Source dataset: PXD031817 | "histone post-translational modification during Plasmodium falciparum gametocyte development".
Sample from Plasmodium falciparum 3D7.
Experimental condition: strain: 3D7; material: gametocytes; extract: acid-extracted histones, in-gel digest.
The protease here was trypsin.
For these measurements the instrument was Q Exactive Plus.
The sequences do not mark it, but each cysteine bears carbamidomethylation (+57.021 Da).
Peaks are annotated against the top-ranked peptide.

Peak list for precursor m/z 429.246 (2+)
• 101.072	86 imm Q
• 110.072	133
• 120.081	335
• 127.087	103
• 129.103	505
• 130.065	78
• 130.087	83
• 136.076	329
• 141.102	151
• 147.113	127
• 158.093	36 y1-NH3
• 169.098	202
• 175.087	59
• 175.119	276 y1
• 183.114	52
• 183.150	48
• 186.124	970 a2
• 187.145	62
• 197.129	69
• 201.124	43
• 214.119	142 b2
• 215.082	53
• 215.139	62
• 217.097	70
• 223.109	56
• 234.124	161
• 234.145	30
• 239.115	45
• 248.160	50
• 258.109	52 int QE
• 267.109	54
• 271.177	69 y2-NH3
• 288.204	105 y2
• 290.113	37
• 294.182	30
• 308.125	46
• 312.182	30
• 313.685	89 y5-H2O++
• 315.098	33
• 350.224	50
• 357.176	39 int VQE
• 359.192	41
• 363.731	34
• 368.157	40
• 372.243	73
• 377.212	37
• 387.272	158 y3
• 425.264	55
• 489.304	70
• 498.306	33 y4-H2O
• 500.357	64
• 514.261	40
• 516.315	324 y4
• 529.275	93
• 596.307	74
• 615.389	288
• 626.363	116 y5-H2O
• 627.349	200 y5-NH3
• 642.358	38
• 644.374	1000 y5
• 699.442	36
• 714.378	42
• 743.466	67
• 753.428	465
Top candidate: NVQEVLR
Match probability: 0.99
Other contenders: none
Formula: C36H64N12O12 | Protein: Thioredoxin peroxidase 2 (tpx2, Q9BKL4) | Observed mass: 856.477 Da | Order not shown by the fragments: N1-V2